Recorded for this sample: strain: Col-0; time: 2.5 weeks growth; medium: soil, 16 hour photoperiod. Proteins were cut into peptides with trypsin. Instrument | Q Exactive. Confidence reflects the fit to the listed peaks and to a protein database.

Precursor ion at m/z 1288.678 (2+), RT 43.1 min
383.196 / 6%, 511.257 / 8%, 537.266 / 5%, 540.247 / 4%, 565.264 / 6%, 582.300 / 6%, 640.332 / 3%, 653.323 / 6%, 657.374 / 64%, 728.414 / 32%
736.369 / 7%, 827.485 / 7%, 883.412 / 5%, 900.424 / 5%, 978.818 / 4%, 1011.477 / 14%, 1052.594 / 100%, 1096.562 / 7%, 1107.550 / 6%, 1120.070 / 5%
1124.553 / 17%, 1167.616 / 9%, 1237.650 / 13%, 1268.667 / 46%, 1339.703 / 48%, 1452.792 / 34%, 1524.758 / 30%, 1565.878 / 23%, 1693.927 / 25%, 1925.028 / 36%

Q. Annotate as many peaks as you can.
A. 657.374 -> y_5, 728.414 -> y_6 +A, 827.485 -> y_7 +V, 1052.594 -> y_9 +PQ, 1167.616 -> y_10 +D, 1268.667 -> y_11 +T, 1339.703 -> y_12 +A, 1452.792 -> y_13 +L, 1565.878 -> y_14 +L, 1693.927 -> y_15 +Q, 383.196 -> b_4, 511.257 -> b_5 +Q, 582.300 -> b_6 +A, 653.323 -> b_7 +A, 883.412 -> b_9 +TE, 1011.477 -> b_10 +Q, 1124.553 -> b_11 +L, 1237.650 -> b_12 +L, 1524.758 -> b_15 +ATD, 565.264 -> b_6-NH3, 736.369 -> b_8-H2O, 1107.550 -> b_11-NH3, 1096.562 -> a_11

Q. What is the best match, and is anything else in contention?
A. LGPDQAATEQLLATDPQVAPWVQK
Posterior probability: 0.99